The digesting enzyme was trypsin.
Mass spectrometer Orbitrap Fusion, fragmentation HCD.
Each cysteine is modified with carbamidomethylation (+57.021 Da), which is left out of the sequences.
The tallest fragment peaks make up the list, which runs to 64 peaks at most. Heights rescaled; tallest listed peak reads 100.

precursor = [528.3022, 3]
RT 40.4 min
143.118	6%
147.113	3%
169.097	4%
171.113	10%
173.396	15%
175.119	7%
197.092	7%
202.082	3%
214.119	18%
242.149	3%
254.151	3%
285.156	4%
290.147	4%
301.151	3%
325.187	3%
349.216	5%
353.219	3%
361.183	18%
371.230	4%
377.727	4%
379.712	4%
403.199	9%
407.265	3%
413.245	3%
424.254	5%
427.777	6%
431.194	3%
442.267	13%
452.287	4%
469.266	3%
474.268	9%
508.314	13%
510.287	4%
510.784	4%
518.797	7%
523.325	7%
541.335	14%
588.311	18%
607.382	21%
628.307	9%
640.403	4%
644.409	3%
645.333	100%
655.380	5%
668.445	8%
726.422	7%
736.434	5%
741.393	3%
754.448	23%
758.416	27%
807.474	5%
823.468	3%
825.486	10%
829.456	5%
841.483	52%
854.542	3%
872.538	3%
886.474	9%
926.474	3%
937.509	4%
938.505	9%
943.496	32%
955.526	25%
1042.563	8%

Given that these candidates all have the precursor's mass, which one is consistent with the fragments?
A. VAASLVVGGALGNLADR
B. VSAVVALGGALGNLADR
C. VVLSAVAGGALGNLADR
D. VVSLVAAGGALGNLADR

VAASLVVGGALGNLADR, listed as A. b and y ions that find a matching peak: 19 for A, 14 for B, 14 for C and 14 for D.

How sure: 99%
Peak assignments:
143.118 → a2
171.113 → b2
175.119 → y1
242.149 → b3
285.156 → LGN internal
290.147 → y2
361.183 → y3
371.230 → ASLV internal
379.712 → y7^2+
424.254 → b5-18
442.267 → b5
474.268 → y4
523.325 → b6-18
541.335 → b6
588.311 → y5
628.307 → y6-17
640.403 → b7
645.333 → y6
736.434 → b9-18
741.393 → y7-17
754.448 → b9
758.416 → y7
807.474 → b10-18
825.486 → b10
829.456 → y8
886.474 → y9
926.474 → y10-17
943.496 → y10
1042.563 → y11
Likely interfering peptide: VNSFVTFLK, charge 2, m/z 527.80; its peaks: y1 147.113, b2 214.119, b3 301.151, y3 407.265, y4 508.314, y5 607.382, y7 841.483, y8 955.526